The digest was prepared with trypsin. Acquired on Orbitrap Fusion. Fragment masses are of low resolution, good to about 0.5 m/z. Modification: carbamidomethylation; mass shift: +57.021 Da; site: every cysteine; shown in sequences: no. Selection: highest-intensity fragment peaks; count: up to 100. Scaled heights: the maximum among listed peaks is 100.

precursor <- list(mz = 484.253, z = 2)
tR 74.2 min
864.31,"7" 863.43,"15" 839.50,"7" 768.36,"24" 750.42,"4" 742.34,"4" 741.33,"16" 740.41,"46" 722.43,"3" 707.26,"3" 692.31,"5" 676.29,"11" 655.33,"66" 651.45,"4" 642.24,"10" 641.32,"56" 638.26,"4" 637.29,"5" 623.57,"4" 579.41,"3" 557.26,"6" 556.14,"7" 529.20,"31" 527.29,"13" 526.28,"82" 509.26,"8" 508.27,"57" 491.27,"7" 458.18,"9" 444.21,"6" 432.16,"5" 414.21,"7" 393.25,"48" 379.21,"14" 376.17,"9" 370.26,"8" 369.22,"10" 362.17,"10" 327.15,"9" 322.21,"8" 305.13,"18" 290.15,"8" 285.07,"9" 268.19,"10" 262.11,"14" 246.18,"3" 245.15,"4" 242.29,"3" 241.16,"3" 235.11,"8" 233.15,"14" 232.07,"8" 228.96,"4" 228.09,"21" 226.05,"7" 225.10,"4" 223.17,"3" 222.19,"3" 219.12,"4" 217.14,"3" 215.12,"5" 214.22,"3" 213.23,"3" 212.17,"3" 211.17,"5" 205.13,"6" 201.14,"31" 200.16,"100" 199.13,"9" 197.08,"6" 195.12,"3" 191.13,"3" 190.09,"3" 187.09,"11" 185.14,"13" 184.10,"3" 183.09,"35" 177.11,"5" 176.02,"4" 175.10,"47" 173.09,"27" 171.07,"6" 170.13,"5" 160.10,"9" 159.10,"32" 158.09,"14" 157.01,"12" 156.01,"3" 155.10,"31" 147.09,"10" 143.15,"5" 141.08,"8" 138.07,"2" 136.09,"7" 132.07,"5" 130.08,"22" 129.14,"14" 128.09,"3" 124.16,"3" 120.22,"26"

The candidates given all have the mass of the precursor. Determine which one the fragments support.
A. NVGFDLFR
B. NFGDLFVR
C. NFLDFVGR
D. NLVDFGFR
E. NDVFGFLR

Pick D, NLVDFGFR.

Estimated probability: 99%
Annotated peaks: y1 at 175.10 | y2 at 322.21 | y3 at 379.21 | y4 at 526.28 | y5 at 641.32 | y6 at 740.41 | b2 at 228.09 | b3 at 327.15 | y1-NH3 at 158.09 | y2-NH3 at 305.13 | y3-NH3 at 362.17 | y6-H2O at 722.43 | b2-NH3 at 211.17 | a2 at 200.16 | a4 at 414.21 | immonium F at 120.22 | y4 isotope at 527.29 | y5 isotope at 642.24 | y6 isotope at 741.33